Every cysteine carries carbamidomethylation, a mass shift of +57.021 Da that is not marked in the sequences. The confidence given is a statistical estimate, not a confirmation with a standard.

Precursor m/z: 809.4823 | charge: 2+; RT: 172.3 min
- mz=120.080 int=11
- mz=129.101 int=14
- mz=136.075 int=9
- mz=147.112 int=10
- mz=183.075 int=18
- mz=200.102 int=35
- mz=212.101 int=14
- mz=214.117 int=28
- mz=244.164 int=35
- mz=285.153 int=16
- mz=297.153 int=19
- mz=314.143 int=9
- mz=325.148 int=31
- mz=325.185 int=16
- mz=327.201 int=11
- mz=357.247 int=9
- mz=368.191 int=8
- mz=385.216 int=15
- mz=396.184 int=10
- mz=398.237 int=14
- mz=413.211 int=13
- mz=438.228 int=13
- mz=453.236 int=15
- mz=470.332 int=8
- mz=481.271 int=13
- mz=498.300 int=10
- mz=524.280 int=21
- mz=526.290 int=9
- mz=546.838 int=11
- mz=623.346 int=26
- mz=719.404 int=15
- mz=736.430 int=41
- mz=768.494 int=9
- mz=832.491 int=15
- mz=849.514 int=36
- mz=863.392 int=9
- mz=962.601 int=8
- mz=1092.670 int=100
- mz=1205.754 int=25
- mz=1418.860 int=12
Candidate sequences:
* KLQENALLITHIPK 60%
Matched peaks:
mz,ion
147.112,y1
244.164,y2
357.247,y3
736.430,b13^2
129.101,y1-H2O
481.271,b4-H2O

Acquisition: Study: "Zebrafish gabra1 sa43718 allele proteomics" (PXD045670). The sample originates from Danio rerio. Sample conditions: material: whole brain homogenate. Digestion was done with trypsin. Data acquired on Q Exactive.